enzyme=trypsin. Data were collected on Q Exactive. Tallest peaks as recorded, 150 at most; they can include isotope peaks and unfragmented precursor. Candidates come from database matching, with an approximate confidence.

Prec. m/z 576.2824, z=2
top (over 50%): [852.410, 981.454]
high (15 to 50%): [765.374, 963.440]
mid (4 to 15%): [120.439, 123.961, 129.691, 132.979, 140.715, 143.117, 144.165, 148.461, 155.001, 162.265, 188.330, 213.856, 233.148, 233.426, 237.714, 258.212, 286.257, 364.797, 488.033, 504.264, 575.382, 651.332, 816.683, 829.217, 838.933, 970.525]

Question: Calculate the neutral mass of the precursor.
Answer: The expression (m/z − 1.00728) × 2 evaluates to 1150.550 Da.

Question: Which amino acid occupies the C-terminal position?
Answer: K = lysine.

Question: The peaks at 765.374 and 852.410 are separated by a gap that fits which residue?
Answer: Taking the difference yields 87.036, in agreement with serine (S), residue mass 87.032.

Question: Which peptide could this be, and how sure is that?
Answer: GIESNFEDLK (prob. 99%)

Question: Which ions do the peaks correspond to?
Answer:
mz,ion
143.117,a2
504.264,y4
651.332,y5
765.374,y6
852.410,y7
963.440,y8-H2O
981.454,y8

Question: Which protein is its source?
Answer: Cytidylate kinase (cmk, P63805), residues 161 to 170.